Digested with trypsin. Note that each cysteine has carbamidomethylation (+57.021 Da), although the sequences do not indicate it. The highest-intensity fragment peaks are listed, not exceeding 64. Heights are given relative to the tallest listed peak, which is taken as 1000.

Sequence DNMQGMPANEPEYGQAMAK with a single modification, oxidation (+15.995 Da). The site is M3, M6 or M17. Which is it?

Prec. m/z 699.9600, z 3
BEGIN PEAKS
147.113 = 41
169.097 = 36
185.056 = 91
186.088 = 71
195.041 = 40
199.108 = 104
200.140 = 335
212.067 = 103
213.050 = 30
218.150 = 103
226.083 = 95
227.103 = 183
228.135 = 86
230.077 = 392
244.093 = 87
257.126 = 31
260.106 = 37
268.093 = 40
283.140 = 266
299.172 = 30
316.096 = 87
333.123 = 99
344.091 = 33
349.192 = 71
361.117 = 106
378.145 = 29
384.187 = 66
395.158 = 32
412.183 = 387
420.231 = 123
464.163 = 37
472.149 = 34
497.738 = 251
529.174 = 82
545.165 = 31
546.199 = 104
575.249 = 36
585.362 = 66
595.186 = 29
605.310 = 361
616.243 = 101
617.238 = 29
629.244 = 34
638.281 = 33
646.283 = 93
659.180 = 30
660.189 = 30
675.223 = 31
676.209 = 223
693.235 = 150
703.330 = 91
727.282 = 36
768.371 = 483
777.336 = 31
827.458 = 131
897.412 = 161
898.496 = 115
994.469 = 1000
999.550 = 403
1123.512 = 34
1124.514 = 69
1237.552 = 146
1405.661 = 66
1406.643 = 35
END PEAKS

The ions b3 at 361.117 and b5 at 546.199 fit M6 and not M3. ion(s): y6 at 605.310, y7 at 768.371 and y9 at 994.469 | fits: M6 | does not fit: M17. M6 is the site: DNMQGM[Oxidation]PANEPEYGQAMAK.

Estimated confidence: 0.99
Ions assigned: y9 994.469, y7 768.371, b2 230.077, int PANE 412.183, y6 605.310, y2-H2O 200.140, int PAN 283.140, y9(2+) 497.738, b6-NH3 676.209, int EP 227.103, y8 897.412, b6 693.235, y11 1237.552, y4 420.231, b3 361.117, int EP-CO 199.108, b5 546.199, b2-H2O 212.067, y2 218.150, a3 333.123, int NE-H2O 226.083, y12-NH3(2+) 646.283, y13(2+) 703.330, int NE 244.093, b5-NH3 529.174, y3 349.192, int QG 186.088, y13 1405.661, y1 147.113, int MQ 260.106, int MQGM[Oxidation] 464.163, int PEYGQ 575.249, int PA 169.097, y10 1123.512, b4-NH3 472.149, int PANEPE 638.281, b3-NH3 344.091, b6-H2O 675.223, int GQA 257.126, b2-NH3 213.050